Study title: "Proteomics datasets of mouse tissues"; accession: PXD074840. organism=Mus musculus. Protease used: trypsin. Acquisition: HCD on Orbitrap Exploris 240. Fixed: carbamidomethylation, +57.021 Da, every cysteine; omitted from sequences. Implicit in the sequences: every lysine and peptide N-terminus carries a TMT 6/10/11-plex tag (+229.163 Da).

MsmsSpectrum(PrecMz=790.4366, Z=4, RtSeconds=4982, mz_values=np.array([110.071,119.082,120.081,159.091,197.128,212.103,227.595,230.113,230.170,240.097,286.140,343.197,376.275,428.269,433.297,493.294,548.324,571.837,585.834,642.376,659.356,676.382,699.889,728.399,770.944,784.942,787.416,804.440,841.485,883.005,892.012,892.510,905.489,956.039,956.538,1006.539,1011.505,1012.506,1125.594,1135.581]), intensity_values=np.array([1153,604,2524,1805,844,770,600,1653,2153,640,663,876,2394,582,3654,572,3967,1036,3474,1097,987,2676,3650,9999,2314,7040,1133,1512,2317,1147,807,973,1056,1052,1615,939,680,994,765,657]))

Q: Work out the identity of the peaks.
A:
- y1, 376.275
- y2, 433.297
- y3, 548.324
- y4, 676.382
- y5, 804.440
- y6, 905.489
- y7, 1006.539
- y8, 1135.581
- b6^2, 493.294
- b8^2, 585.834
- b9^2, 642.376
- b10^2, 699.889
- b11^2, 728.399
- b12^2, 784.942
- b13^2, 841.485
- b14^2, 892.012
- b15^2, 956.039
- y4-NH3, 659.356
- y5-NH3, 787.416
- b14-H2O^2, 883.005
- int(TQ-H2O), 212.103
- int(TQ), 230.113
- int(IDG), 286.140
- int(ITQ), 343.197
- cleaved tag, 230.170
- b14^2 13C, 892.510
- b15^2 13C, 956.538

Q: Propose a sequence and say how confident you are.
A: RVQQMIGQIDGLITQLETTQQDGK
P(correct): 0.99
Other possibilities: none in contention